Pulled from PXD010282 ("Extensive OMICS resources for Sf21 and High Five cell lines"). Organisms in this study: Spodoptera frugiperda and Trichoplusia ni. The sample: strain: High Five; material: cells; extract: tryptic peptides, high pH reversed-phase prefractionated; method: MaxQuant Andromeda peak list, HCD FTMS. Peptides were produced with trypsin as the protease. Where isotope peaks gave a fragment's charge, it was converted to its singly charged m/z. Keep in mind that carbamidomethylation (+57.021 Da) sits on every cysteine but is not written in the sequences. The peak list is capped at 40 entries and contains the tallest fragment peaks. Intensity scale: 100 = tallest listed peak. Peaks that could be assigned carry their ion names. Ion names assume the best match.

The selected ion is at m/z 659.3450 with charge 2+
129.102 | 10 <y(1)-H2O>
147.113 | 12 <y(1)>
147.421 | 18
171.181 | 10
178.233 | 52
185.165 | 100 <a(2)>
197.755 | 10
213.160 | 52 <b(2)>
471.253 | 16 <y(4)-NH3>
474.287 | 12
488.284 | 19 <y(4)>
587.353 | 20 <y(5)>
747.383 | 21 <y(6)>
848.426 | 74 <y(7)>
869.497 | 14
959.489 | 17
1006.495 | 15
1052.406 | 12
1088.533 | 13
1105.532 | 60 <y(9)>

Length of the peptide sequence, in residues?
11 residues long.

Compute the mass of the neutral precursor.
1316.675 Da, calculated as (m/z − 1.00728) × 2.

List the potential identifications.
- VLEQTCVNQVK (confidence 99%)